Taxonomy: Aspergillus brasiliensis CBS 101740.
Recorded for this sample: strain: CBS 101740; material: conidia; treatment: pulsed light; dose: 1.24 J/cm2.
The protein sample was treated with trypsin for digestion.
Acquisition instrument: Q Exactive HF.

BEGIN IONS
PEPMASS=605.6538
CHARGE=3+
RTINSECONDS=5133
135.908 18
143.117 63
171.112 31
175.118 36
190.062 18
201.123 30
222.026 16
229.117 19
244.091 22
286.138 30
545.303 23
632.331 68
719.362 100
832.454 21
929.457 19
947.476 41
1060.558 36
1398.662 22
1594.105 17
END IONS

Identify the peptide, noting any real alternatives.
GIDLDQLLDLSSEQLR
Match probability: 99%

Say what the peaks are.
143.12 [a(2)+] | 171.11 [b(2)+] | 175.12 [y(1)+] | 201.12 [internal LS] | 229.12 [internal ID] | 244.09 [internal DQ] | 286.14 [b(3)+] | 545.30 [y(4)+] | 632.33 [y(5)+] | 719.36 [y(6)+] | 832.45 [y(7)+] | 929.46 [y(8)-H2O+] | 947.48 [y(8)+] | 1060.56 [y(9)+]

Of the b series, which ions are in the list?
b2 and b3.

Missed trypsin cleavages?
No, none.